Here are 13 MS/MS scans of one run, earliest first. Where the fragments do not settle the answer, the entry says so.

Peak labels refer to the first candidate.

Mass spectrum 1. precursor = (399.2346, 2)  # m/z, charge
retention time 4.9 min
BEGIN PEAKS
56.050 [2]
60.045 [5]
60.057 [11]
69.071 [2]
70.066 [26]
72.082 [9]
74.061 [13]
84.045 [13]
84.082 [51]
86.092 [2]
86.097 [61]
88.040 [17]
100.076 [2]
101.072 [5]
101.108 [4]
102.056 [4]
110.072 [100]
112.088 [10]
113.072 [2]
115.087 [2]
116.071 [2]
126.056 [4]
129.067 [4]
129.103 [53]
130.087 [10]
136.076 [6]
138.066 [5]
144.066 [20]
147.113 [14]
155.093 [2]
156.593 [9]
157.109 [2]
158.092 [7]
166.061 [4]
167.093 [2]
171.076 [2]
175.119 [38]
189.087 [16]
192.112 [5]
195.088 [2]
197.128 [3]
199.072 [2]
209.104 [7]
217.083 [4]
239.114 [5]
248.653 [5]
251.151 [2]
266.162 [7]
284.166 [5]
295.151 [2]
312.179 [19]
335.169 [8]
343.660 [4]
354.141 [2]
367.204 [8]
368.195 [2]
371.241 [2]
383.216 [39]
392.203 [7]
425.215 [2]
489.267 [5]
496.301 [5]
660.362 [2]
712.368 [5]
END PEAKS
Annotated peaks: no ion series assigned
Best match: no reliable match

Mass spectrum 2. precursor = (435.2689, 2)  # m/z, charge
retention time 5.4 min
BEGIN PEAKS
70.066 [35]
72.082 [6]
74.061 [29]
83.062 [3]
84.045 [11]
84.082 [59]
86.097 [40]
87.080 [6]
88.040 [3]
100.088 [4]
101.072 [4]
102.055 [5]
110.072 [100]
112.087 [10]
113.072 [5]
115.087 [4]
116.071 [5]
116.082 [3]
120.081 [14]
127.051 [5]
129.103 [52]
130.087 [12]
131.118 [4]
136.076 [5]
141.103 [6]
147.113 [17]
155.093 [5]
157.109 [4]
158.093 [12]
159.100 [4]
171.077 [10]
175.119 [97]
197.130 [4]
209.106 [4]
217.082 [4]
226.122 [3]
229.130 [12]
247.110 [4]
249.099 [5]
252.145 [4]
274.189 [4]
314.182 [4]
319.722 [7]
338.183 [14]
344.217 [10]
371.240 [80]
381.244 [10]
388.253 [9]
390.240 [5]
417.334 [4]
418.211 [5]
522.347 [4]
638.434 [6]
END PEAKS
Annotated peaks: no ion series assigned
Best match: no peptide assigned

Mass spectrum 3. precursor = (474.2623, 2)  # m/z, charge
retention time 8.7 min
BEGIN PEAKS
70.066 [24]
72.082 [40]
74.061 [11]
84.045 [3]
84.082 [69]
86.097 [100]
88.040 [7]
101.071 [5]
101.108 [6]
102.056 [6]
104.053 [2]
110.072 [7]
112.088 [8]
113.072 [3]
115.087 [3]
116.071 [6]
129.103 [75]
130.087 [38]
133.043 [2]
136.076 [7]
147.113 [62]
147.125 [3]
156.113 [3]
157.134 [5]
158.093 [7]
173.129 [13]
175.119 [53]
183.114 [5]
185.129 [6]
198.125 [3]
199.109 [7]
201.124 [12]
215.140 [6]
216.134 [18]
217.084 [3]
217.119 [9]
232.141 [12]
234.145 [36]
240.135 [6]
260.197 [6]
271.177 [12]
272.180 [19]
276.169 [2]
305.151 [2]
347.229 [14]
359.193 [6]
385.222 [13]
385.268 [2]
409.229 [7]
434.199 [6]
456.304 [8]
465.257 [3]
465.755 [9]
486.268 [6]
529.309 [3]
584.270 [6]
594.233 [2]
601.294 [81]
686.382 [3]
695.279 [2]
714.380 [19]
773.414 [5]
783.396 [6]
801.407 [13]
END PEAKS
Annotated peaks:
- y1 +K, 147.113
- y2 +S, 234.145
- y3 +L, 347.229
- b3 +RID, 385.222
- b4 +T, 486.268
- b5 +D, 601.294
- b6 +L, 714.380
- b7 +S, 801.407
- y1-H2O, 129.103
- y1-NH3, 130.087
- y2-H2O, 216.134
- y2-NH3, 217.119
- b5-NH3, 584.270
- b7-H2O, 783.396
- a6, 686.382
- a7, 773.414
- parent-H2O++, 465.257
- LS-CO internal, 173.129
- LS-H2O internal, 183.114
- LS internal, 201.124
- DT internal, 217.084
- immonium T, 74.061
- immonium K-NH3, 84.082
- immonium L/I, 86.097
- immonium D, 88.040
- immonium K, 101.108
- immonium R-NH3, 112.088
Best match: RIDTDLSK
Confidence: likely, 80%

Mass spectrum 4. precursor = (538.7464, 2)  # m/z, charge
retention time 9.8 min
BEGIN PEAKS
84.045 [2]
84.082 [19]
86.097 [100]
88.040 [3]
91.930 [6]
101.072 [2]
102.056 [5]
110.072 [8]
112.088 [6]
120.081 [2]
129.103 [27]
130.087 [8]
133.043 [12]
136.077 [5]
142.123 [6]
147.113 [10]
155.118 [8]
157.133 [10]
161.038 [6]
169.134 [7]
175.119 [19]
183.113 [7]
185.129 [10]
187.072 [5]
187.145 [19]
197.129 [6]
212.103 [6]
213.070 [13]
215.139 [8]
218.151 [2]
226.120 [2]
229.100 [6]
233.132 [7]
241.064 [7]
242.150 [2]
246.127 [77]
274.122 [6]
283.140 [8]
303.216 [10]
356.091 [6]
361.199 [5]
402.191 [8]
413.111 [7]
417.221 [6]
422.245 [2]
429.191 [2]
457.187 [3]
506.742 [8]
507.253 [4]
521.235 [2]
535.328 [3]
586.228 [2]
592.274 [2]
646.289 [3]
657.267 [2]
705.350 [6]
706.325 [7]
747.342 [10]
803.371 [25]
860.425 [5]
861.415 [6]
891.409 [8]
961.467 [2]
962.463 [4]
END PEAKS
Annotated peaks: no ion series assigned
Best match: not identified

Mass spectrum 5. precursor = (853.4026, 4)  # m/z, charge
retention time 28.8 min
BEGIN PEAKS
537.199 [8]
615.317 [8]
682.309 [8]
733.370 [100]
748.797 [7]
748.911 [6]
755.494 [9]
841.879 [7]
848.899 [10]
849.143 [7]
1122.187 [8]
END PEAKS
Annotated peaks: no ion series assigned
Best match: no peptide assigned

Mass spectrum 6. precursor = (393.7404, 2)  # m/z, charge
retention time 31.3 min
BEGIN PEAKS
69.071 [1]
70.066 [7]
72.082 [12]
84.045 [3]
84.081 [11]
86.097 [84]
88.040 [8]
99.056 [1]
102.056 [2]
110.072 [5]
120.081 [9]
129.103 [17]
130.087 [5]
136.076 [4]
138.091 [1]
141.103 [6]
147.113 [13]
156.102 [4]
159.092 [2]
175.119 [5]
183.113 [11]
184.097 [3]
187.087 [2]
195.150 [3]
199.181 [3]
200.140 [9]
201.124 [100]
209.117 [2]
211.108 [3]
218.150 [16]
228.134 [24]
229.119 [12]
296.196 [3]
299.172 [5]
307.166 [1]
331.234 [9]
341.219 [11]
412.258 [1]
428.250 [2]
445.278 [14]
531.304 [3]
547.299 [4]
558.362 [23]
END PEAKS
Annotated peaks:
- y1 +K, 147.113
- y2 +A, 218.150
- y3 +L, 331.234
- y4 +N, 445.278
- y5 +I, 558.362
- b2 +DL, 229.119
- y1-H2O, 129.103
- y1-NH3, 130.087
- y2-H2O, 200.140
- y4-NH3, 428.250
- b2-H2O, 211.108
- a1, 88.040
- a2, 201.124
- IN internal, 228.134
- NLA internal, 299.172
- LIN internal, 341.219
- INLA internal, 412.258
- immonium K-NH3, 84.081
- immonium L/I, 86.097
Best match: DLINLAK
Confidence: probable, 90%
Error: +2.0 ppm

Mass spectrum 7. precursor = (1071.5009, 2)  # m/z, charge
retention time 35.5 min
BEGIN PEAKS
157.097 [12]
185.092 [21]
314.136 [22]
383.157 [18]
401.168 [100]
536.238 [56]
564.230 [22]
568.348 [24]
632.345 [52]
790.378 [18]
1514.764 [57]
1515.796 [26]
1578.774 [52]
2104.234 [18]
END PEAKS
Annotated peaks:
- y5, 632.345
- y13, 1578.774
- b2 +SP, 185.092
- b4 +TD, 401.168
- b5 +Y, 564.230
- y5-CH4SO, 568.348
- y13-CH4SO, 1514.764
- b4-H2O, 383.157
- a2, 157.097
- a5, 536.238
- PTD internal, 314.136
Best match: SPTDYPVEDAFC(cam)KPQLM(ox)K
Confidence: possible, 60%

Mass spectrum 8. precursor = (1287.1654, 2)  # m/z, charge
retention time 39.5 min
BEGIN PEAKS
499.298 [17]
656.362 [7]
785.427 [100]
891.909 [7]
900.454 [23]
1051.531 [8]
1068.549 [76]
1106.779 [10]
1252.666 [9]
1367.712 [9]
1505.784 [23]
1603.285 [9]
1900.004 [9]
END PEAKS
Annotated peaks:
- y13, 1505.784
- b9, 1068.549
Best match: SLQPDERLENLLQLVSAEDFEK
Confidence: possible, 60%

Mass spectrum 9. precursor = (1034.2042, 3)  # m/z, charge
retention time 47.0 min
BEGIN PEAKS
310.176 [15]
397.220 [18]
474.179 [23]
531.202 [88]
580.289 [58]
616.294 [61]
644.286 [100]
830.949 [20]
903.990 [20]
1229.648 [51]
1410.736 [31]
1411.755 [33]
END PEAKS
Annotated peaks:
- y2 +YK, 310.176
- y11, 1410.736
- y15++, 903.990
- b3 +(ac)-M(ox)FH, 474.179
- b4 +G, 531.202
- b5 +I, 644.286
- b5-CH4SO, 580.289
- a5, 616.294
- PGNK internal, 397.220
Best match: (ac)-M(ox)FHGIPATPGVGAPGNKPELYEEVKLYK
Confidence: possible, 60%

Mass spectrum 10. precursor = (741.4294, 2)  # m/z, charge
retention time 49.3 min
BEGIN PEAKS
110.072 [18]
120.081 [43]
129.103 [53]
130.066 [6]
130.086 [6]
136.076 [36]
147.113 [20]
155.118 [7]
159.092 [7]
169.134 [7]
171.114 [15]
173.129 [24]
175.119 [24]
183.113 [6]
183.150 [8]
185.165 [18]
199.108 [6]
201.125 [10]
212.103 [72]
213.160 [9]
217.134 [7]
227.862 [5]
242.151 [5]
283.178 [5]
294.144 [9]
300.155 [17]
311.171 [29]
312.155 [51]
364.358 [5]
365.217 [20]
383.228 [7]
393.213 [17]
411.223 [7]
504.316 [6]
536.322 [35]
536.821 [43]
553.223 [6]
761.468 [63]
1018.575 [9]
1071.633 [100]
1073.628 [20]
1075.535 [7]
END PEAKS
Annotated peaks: no ion series assigned
Best match: not identified

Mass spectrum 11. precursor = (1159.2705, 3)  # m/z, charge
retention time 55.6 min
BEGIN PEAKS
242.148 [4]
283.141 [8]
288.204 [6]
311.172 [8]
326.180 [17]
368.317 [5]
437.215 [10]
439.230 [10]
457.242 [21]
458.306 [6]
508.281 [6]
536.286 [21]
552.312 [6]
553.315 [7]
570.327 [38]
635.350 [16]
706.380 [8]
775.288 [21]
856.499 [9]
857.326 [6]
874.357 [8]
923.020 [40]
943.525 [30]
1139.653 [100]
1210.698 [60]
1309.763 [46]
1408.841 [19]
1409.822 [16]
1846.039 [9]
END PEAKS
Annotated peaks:
- y2 +LR, 288.204
- y4 +GI, 458.306
- y8, 856.499
- y9 +S, 943.525
- y11 +PV, 1139.653
- y12 +A, 1210.698
- y13 +V, 1309.763
- y14 +V, 1408.841
- y19++, 923.020
- b4, 457.242
- b5 +I, 570.327
- b3-H2O, 311.172
- b4-H2O, 439.230
- b5-H2O, 552.312
- QI internal, 242.148
- PGQ internal, 283.141
- PGPGQ internal, 437.215
- PGPGQV internal, 536.286
Best match: NLTQIPDSDNM(ox)VVTSPGPGQVVAPVSGNNLGILR
Confidence: probable, 90%
Error: +3.4 ppm

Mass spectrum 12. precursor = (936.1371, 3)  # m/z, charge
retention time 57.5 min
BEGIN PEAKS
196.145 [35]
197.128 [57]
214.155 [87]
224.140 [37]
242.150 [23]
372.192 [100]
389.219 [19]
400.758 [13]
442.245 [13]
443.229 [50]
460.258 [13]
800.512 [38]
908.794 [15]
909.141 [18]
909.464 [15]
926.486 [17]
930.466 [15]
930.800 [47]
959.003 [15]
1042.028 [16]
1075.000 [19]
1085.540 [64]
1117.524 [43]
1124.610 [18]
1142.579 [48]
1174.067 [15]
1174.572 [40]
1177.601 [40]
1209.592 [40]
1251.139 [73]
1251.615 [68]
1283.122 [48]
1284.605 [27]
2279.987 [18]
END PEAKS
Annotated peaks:
- y7, 800.512
- y7++, 400.758
- y20++, 1117.524
- y21++ +L, 1174.067
- y22++ +A, 1209.592
- y23++ +F, 1283.122
- b2 +QL, 242.150
- b3 +F, 389.219
- b4 +A, 460.258
- y10-NH3, 1124.610
- b2-H2O, 224.140
- b3-NH3, 372.192
- b4-H2O, 442.245
- b4-NH3, 443.229
- a2, 214.155
- parent-NH3+++, 930.466
- parent-NH3+++ 13C, 930.800
- y21++ 13C, 1174.572
Best match: QLFALSC(cam)AAEEQGM(ox)LPEDLSGVIRR
Confidence: possible, 60%

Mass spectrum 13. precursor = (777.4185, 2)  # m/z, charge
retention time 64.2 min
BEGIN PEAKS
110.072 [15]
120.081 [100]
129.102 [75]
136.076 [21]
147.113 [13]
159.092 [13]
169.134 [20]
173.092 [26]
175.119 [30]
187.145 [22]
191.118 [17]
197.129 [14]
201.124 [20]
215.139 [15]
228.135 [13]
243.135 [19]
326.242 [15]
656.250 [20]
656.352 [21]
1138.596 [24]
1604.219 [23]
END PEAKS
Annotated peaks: no ion series assigned
Best match: unknown

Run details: The sample analysed here came from Mus musculus. Experimental condition: strain: GAN-KP gastric cancer cells; material: extracellular vesicles from conditioned medium. Protease used: trypsin. Measurements were performed with Q Exactive as the instrument.